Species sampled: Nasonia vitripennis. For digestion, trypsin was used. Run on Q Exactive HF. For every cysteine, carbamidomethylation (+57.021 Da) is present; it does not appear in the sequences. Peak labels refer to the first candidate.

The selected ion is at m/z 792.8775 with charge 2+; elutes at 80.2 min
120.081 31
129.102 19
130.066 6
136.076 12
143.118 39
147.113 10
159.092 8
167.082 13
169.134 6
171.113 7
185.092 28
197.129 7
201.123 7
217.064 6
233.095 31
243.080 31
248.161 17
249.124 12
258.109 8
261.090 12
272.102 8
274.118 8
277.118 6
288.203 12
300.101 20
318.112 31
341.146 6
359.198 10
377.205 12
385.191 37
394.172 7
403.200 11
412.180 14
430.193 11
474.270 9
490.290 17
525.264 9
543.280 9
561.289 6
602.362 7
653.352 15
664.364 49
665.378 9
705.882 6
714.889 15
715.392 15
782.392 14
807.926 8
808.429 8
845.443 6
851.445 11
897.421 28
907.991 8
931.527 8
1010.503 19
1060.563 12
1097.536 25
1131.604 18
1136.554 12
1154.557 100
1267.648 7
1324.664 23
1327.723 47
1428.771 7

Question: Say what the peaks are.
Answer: 147.113 y1 +K; 248.161 y2 +T; 377.205 y3 +E; 490.290 y4 +L; 653.352 y5 +Y; 782.392 y6 +E; 897.421 y7 +D; 1010.503 y8 +L; 1097.536 y9 +S; 1154.557 y10 +G; 1267.648 y11 +I; 1324.664 y12 +G; 261.090 b2 +EM; 318.112 b3 +G; 129.102 y1-18; 1136.554 y10-18; 243.080 b2-18; 300.101 b3-18; 233.095 a2; 143.118 int. GI-28; 171.113 int. GI; 201.123 int. SL; 136.076 Imm-Y

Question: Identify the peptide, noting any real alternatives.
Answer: EMGIGSLDEYLETK (0.99)

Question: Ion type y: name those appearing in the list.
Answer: y1, y2, y3, y4, y5, y6, y7, y8, y9, y10, y11 and y12.